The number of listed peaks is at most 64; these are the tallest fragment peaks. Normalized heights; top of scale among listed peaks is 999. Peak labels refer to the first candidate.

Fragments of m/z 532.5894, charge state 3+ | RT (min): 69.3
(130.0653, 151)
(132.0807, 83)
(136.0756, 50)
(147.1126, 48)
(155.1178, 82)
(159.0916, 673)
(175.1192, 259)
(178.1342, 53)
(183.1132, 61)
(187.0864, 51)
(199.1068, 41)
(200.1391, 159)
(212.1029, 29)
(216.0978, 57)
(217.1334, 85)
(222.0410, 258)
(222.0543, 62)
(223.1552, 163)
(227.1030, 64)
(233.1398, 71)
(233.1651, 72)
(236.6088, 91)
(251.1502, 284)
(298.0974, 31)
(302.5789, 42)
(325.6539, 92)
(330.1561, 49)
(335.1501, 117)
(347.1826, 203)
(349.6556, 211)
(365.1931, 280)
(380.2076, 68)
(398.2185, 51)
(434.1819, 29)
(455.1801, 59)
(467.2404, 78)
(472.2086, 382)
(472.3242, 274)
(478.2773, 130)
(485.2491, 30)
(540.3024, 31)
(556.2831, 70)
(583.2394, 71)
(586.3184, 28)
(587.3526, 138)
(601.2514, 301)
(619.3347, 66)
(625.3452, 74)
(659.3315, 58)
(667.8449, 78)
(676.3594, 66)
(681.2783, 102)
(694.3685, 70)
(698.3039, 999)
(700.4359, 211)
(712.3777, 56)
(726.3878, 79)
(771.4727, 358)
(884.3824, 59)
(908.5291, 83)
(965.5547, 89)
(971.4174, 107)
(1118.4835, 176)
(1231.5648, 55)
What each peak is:
  175.1192 y1 +R
  335.1501 y2 +C[Carbamidomethyl]
  472.2086 y3 +H
  236.6088 y3++
  601.2514 y4 +E
  698.3039 y5 +P
  349.6556 y5++
  884.3824 y6 +W
  971.4174 y7 +S
  1118.4835 y8 +F
  1231.5648 y9 +L
  365.1931 b3 +NIH
  478.2773 b4 +L
  625.3452 b5 +F
  712.3777 b6 +S
  455.1801 y3-NH3
  583.2394 y4-H2O
  681.2783 y5-NH3
  434.1819 y6-NH3++
  347.1826 b3-H2O
  694.3685 b6-H2O
  200.1391 a2
  199.1068 internal PE-CO
  223.1552 internal IH-CO
  227.1030 internal PE
  251.1502 internal IH
  298.0974 internal HC[Carbamidomethyl]
  398.2185 internal HLF
  485.2491 internal HLFS
  159.0916 imm. W
Best candidate: NIHLFSWPEHC[Carbamidomethyl]R
ID confidence: near certain
Mods: carbamidomethylation on C11
Chemical formula: C72H102N22O18S
Error: +0.0 ppm
Explained intensity: 63%
Bonds covered: 9 of 11
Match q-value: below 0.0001
Measured neutral mass: 1594.746 Da
Looks chimeric with: FPNGTNGHALDILAR [z=3] - y4 472.3242, y5 587.3526, y6 700.4359, y7 771.4727, y8 908.5291, y9 965.5547

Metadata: Organism(s): Cajanus cajan. Leaf protein extraction, FASP digestion with trypsin, C18 stage-tip cleanup, LC-MS/MS on Q Exactive HF. Sample conditions: material: leaf. Digestion of the proteins employed trypsin. Instrument for these spectra: Q Exactive HF.